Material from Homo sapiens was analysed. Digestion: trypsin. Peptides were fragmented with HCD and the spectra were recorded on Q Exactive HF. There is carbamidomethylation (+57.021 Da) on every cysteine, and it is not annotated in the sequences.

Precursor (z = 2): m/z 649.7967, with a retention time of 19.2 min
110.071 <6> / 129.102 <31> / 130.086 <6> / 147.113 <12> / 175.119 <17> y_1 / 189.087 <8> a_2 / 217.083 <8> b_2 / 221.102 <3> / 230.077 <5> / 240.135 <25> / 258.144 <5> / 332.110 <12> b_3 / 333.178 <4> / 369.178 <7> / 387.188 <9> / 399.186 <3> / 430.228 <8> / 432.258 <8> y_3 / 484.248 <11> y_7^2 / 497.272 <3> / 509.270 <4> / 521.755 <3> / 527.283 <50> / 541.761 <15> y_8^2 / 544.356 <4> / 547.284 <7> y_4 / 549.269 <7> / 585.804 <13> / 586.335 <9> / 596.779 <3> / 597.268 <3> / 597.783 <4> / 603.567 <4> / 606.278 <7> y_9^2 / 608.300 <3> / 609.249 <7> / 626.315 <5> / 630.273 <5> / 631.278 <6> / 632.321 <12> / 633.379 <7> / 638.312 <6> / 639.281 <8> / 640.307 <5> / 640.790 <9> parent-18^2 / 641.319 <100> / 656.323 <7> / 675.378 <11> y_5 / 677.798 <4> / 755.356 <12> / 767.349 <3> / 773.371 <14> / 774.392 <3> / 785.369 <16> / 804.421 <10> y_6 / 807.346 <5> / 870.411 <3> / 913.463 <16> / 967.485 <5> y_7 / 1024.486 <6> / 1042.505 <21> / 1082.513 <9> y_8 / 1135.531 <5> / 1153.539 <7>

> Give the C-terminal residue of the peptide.
Arginine [R].

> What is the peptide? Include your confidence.
SEDYEKDKER - almost certain

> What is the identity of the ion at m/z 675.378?
The m/z 675.378 peak is y_5, meaning the last 5 residues (KDKER), charge 1+.

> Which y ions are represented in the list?
y1, y3, y4, y5, y6, y7, y8 and y9.